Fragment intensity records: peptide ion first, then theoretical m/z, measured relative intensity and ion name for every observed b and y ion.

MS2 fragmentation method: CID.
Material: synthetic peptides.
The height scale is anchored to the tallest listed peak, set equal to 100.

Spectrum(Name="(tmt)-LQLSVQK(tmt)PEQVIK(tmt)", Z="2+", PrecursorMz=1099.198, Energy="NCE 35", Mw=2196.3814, peaks=[(343.254,11,"b1"),(376.276,44,"y1"),(471.313,37,"b2"),(471.795,3,"y6^2"),(489.360,24,"y2"),(584.397,23,"b3"),(588.428,12,"y3"),(628.411,9,"b7^2"),(650.424,8,"y7^2"),(671.429,25,"b4"),(676.937,6,"b8^2"),(714.453,9,"y8^2"),(716.487,19,"y4"),(741.458,10,"b9^2"),(763.987,2,"y9^2"),(770.497,23,"b5"),(805.488,45,"b10^2"),(807.503,7,"y10^2"),(845.529,8,"y5"),(855.022,29,"b11^2"),(864.045,16,"y11^2"),(898.556,32,"b6"),(911.564,23,"b12^2"),(928.074,22,"y12^2"),(942.582,100,"y6"),(1255.814,84,"b7"),(1299.840,28,"y7"),(1427.899,20,"y8"),(1481.909,17,"b9"),(1526.967,17,"y9"),(1609.968,6,"b10"),(1613.999,26,"y10"),(1709.036,16,"b11"),(1727.083,8,"y11"),(1822.120,23,"b12"),(1855.142,5,"y12")])

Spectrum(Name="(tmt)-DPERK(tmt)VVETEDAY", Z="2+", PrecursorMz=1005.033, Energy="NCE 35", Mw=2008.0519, peaks=[(345.197,7,"b1"),(571.292,2,"b3"),(592.364,2,"b6^2"),(641.898,4,"b7^2"),(719.891,5,"y10^2"),(727.278,2,"y6"),(756.943,2,"b9^2"),(821.464,10,"b10^2"),(832.938,100,"y12^2"),(878.978,79,"b11^2"),(914.496,13,"b12^2"),(1282.673,2,"y9"),(1438.774,2,"y10"),(1664.869,5,"y12")])

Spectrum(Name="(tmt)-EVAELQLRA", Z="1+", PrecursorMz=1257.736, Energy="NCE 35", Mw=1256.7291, peaks=[(359.213,3,"b1"),(458.281,8,"b2"),(487.299,1,"y4"),(529.318,16,"b3"),(600.383,27,"y5"),(658.361,36,"b4"),(729.425,2,"y6"),(771.445,27,"b5"),(800.462,3,"y7"),(899.531,100,"y8"),(1012.588,26,"b7"),(1168.689,31,"b8")])

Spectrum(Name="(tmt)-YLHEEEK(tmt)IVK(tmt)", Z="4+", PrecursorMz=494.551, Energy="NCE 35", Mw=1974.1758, peaks=[(322.192,38,"b3^2"),(376.276,25,"y1"),(386.713,29,"b4^2"),(393.234,7,"b1"),(444.943,1,"y7^3"),(451.234,16,"b5^2"),(463.259,84,"b7^3"),(473.347,19,"y4^2"),(475.344,33,"y2"),(500.954,34,"b8^3"),(506.318,45,"b2"),(515.756,20,"b6^2"),(528.324,2,"y9^3"),(533.976,15,"b9^3"),(537.868,27,"y5^2"),(588.428,15,"y3"),(602.389,100,"y6^2"),(643.377,23,"b3"),(666.911,57,"y7^2"),(694.385,3,"b7^2"),(735.440,1,"y8^2"),(750.927,1,"b8^2"),(772.419,1,"b4"),(800.461,1,"b9^2")])

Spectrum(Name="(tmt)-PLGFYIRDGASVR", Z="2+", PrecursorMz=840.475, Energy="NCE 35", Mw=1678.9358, peaks=[(361.219,2,"y3"),(440.307,7,"b2"),(489.278,82,"y5"),(497.328,3,"b3"),(518.780,2,"y9^2"),(538.826,4,"b7^2"),(592.315,1,"y10^2"),(596.340,7,"b8^2"),(604.305,14,"y6"),(620.825,4,"y11^2"),(624.851,3,"b9^2"),(644.397,8,"b4"),(660.369,2,"b10^2"),(677.367,1,"y12^2"),(703.885,7,"b11^2"),(753.419,20,"b12^2"),(760.406,4,"y7"),(807.460,32,"b5"),(873.490,2,"y8"),(920.544,10,"b6"),(1036.553,3,"y9"),(1076.645,18,"b7"),(1183.622,5,"y10"),(1191.672,100,"b8"),(1240.643,3,"y11"),(1319.731,5,"b10"),(1406.763,2,"b11"),(1505.831,15,"b12")])

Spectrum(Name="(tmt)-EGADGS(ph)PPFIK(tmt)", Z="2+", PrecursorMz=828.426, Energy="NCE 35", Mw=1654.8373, peaks=[(359.213,4,"b1"),(376.276,21,"y1"),(415.771,3,"y5^2"),(416.234,1,"b2"),(487.271,3,"b3"),(489.360,6,"y2"),(499.270,1,"y6^2"),(527.780,6,"y7^2"),(585.294,1,"y8^2"),(602.298,23,"b4"),(636.428,13,"y3"),(659.320,2,"b5"),(733.481,100,"y4"),(830.534,4,"y5"),(997.532,2,"y6"),(1054.554,6,"y7"),(1167.492,1,"b9"),(1169.581,1,"y8"),(1280.576,5,"b10"),(1297.639,2,"y10")])

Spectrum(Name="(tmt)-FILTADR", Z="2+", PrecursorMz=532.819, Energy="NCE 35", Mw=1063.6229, peaks=[(175.119,32,"y1"),(288.161,4,"y5^2"),(290.146,2,"y2"),(344.703,4,"y6^2"),(361.183,4,"y3"),(377.239,19,"b1"),(462.231,9,"y4"),(490.323,27,"b2"),(575.315,11,"y5"),(603.407,21,"b3"),(688.399,21,"y6"),(704.454,18,"b4"),(775.492,14,"b5"),(890.518,100,"b6")])

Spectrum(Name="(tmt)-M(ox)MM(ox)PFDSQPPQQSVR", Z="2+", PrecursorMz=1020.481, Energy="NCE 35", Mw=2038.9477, peaks=[(361.219,7,"y3"),(489.278,2,"y4"),(508.246,6,"b2"),(617.337,1,"y5"),(655.281,7,"b3"),(714.389,6,"y6"),(752.334,2,"b4"),(811.442,70,"y7"),(832.382,1,"y14^2"),(899.403,3,"b5"),(939.501,8,"y8"),(1026.533,100,"y9"),(1101.462,10,"b7"),(1141.560,4,"y10"),(1229.520,24,"b8"),(1385.681,21,"y12"),(1532.716,3,"y13"),(1551.684,4,"b11"),(1679.743,2,"b12"),(1865.843,2,"b14")])

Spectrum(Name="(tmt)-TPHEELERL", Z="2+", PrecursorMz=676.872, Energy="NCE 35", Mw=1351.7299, peaks=[(288.203,10,"y2"),(330.190,1,"y5^2"),(331.218,35,"b1"),(347.690,1,"b4^2"),(412.211,9,"b5^2"),(417.246,4,"y3"),(463.241,4,"y7^2"),(468.753,6,"b6^2"),(511.767,7,"y8^2"),(530.330,24,"y4"),(533.274,14,"b7^2"),(565.330,9,"b3"),(611.325,62,"b8^2"),(659.372,100,"y5"),(694.372,17,"b4"),(788.415,7,"y6"),(823.415,17,"b5"),(925.474,4,"y7"),(936.499,3,"b6"),(1022.527,64,"y8"),(1065.541,17,"b7")])

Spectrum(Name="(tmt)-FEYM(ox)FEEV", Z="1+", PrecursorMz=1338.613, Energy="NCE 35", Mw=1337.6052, peaks=[(377.239,1,"b1"),(506.281,28,"b2"),(669.345,36,"b3"),(670.275,2,"y5"),(816.380,27,"b4"),(963.448,26,"b5"),(1092.491,65,"b6"),(1221.534,100,"b7")])

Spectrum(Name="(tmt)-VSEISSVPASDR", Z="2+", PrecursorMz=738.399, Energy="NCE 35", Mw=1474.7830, peaks=[(290.146,1,"y2"),(329.239,25,"b1"),(377.178,2,"y3"),(416.271,8,"b2"),(448.215,2,"y4"),(545.313,100,"b3"),(644.336,9,"y6"),(658.397,27,"b4"),(731.368,11,"y7"),(745.429,8,"b5"),(818.400,39,"y8"),(832.461,28,"b6"),(931.530,86,"b7"),(1060.527,11,"y10"),(1099.620,6,"b9"),(1147.559,68,"y11"),(1186.652,1,"b10"),(1301.679,41,"b11")])

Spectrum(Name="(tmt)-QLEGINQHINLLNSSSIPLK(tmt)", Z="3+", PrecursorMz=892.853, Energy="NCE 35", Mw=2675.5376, peaks=[(358.229,3,"b1"),(376.276,21,"y1"),(471.313,3,"b2"),(489.360,4,"y2"),(575.314,27,"b8^2"),(586.413,100,"y3"),(594.363,1,"y9^2"),(600.355,6,"b3"),(631.856,25,"b9^2"),(657.377,4,"b4"),(688.878,27,"b10^2"),(699.497,13,"y4"),(707.927,2,"y11^2"),(745.420,63,"b11^2"),(764.469,4,"y12^2"),(770.461,9,"b5"),(786.529,15,"y5"),(801.962,47,"b12^2"),(832.998,7,"y13^2"),(858.983,24,"b13^2"),(873.561,20,"y6"),(884.504,3,"b6"),(897.028,2,"y14^2"),(902.499,10,"b14^2"),(946.015,6,"b15^2"),(954.049,4,"y15^2"),(960.593,28,"y7"),(989.531,10,"b16^2"),(1010.591,2,"y16^2"),(1012.562,19,"b7"),(1039.102,7,"y17^2"),(1046.073,54,"b17^2"),(1074.636,24,"y8"),(1094.600,4,"b18^2"),(1103.623,2,"y18^2"),(1149.621,7,"b8"),(1151.142,9,"b19^2"),(1160.165,5,"y19^2"),(1187.720,14,"y9"),(1262.705,8,"b9"),(1300.804,4,"y10"),(1376.748,1,"b10"),(1414.847,9,"y11"),(1489.832,1,"b11"),(1527.931,2,"y12")])

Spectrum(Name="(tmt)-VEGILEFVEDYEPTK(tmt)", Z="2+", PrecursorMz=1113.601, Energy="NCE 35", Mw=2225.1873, peaks=[(329.239,6,"b1"),(376.276,15,"y1"),(458.281,22,"b2"),(477.323,4,"y2"),(515.303,22,"b3"),(574.376,100,"y3"),(628.387,39,"b4"),(703.419,11,"y4"),(741.471,30,"b5"),(866.482,87,"y5"),(870.513,67,"b6"),(981.509,30,"y6"),(1017.582,48,"b7"),(1116.650,9,"b8"),(1209.620,28,"y8"),(1245.693,24,"b9"),(1356.688,35,"y9"),(1360.720,76,"b10"),(1485.731,20,"y10"),(1523.783,15,"b11"),(1598.815,20,"y11"),(1652.826,50,"b12"),(1711.899,2,"y12"),(1768.921,13,"y13"),(1850.926,4,"b14"),(1897.963,9,"y14")])

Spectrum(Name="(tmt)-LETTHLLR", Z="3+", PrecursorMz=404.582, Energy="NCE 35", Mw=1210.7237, peaks=[(175.119,38,"y1"),(269.677,100,"y4^2"),(288.203,37,"y2"),(320.200,15,"y5^2"),(343.254,6,"b1"),(370.724,27,"y6^2"),(401.287,7,"y3"),(406.229,1,"b5^2"),(435.246,1,"y7^2"),(462.771,10,"b6^2"),(472.297,32,"b2"),(519.313,5,"b7^2"),(538.346,50,"y4"),(573.345,22,"b3"),(639.394,6,"y5"),(674.392,54,"b4"),(740.441,1,"y6"),(811.451,2,"b5"),(869.484,1,"y7")])